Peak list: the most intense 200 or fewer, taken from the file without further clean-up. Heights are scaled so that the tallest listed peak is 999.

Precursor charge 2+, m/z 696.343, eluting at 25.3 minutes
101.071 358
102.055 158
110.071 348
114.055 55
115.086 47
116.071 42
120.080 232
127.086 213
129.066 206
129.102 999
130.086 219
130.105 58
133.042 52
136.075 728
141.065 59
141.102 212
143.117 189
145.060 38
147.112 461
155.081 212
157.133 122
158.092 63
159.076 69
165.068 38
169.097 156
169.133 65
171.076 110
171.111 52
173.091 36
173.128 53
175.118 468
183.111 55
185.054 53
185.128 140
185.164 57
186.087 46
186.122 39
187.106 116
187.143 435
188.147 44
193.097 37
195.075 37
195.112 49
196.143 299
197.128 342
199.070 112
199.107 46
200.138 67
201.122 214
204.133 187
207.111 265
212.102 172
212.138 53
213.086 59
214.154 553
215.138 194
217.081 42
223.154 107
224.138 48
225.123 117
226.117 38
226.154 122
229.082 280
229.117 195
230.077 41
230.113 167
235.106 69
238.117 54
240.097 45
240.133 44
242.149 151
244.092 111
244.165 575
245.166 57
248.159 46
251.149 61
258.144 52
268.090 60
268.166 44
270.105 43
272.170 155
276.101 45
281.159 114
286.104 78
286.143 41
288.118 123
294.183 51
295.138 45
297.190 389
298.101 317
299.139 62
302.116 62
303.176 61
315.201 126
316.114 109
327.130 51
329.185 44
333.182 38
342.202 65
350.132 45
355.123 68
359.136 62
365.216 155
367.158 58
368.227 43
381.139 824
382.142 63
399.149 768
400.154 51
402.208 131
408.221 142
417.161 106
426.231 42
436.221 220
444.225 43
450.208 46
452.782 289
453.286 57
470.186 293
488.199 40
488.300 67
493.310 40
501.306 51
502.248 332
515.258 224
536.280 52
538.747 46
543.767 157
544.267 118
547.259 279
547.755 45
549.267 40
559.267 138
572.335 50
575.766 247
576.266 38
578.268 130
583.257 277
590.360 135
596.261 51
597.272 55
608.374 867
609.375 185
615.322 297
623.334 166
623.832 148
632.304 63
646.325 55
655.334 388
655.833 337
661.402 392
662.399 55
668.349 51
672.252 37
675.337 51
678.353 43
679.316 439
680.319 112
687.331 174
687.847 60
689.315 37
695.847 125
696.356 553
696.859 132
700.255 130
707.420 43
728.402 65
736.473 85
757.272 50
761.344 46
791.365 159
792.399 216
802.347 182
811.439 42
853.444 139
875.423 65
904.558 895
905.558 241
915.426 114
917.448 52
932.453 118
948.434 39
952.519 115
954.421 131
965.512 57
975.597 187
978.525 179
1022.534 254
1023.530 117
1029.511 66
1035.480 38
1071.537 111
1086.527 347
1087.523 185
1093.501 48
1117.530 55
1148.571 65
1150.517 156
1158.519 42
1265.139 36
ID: QIGPGM(ox)ITQM(ox)QR (prob. 0.99)
Modified residues: oxidation on M6 and oxidation on M10
Formula: C56H98N18O19S2
Theoretical neutral mass: 1390.6697 Da
Cleavages seen: 9 of 11
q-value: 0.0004
Protein match: J domain-containing protein (PHATRDRAFT_38015, B7G4P7)
Protein positions: 163-174
Observed mass: 1390.671 Da
Fragment ions: [(175.118, "y1"), (303.176, "y2"), (450.208, "y3"), (578.268, "y4"), (679.316, "y5"), (792.399, "y6"), (1093.501, "y9"), (547.259, "y9++"), (575.766, "y10++"), (632.304, "y11++"), (242.149, "b2"), (158.092, "y1-NH3"), (615.322, "y5-CH4SO"), (728.402, "y6-CH4SO"), (932.453, "y8-CH4SO"), (1029.511, "y9-CH4SO"), (515.258, "y9-CH4SO++"), (538.747, "y9-NH3++"), (1086.527, "y10-CH4SO"), (543.767, "y10-CH4SO++"), (224.138, "b2-H2O"), (225.123, "b2-NH3"), (281.159, "b3-H2O"), (436.221, "b5-NH3"), (536.280, "b6-CH4SO"), (583.257, "b6-NH3"), (101.071, "a1"), (214.154, "a2"), (687.331, "p-H2O++"), (544.267, "y10-CH4SO++ isotope"), (576.266, "y10++ isotope"), (680.319, "y5 isotope"), (1087.523, "y10-CH4SO isotope")]

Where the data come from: Sample source (organism): Phaeodactylum tricornutum. Sample conditions: material: cells. The peptides result from digestion with trypsin. Instrument used: Q Exactive Plus.